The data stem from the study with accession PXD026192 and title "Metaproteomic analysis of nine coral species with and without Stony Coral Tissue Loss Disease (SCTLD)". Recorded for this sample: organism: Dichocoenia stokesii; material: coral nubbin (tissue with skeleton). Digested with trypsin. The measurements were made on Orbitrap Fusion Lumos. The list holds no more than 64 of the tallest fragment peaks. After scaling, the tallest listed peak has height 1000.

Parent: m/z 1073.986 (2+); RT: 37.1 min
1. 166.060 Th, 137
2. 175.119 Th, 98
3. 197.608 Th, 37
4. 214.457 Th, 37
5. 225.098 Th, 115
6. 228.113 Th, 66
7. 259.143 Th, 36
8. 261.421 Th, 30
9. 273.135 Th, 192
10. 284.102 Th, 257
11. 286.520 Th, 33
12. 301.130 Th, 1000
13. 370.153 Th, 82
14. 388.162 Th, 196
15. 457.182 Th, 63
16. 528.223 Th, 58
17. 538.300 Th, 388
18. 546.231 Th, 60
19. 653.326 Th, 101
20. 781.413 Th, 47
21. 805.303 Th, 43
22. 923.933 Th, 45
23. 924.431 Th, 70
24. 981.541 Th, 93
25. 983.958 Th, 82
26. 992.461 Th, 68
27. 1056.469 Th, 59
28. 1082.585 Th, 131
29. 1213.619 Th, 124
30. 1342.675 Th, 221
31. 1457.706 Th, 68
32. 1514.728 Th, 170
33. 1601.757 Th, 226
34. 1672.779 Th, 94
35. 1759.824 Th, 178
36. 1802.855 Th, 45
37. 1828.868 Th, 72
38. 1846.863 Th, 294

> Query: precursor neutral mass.
The calculation (m/z − 1.00728) × 2 returns 2145.957 Da.

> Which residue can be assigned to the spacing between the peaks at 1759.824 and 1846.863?
The gap equals 87.039 and corresponds to serine (S), which has a residue mass of 87.032.

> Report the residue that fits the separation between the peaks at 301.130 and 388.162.
They sit 87.032 apart, and that matches serine (S) (residue mass 87.032).

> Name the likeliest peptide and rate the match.
YHSSAAGDEM[Oxidation]TSLKDYVTR
Estimated confidence: almost certain, 99%

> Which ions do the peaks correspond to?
{"y1 +R": 175.119, "y4 +YVT": 538.300, "y5 +D": 653.326, "y6 +K": 781.413, "y8 +SL": 981.541, "y9 +T": 1082.585, "y14": 1601.757, "y15 +A": 1672.779, "y16 +S": 1759.824, "y17 +S": 1846.863, "y17²⁺": 923.933, "y18²⁺ +H": 992.461, "b2 +YH": 301.130, "b3 +S": 388.162, "b5 +SA": 546.231, "y2-NH3": 259.143, "y18-NH3²⁺": 983.958, "b3-H2O": 370.153, "b4-H2O": 457.182, "b5-H2O": 528.223, "a2": 273.135, "internal HS": 225.098, "y17²⁺ M+1": 924.431}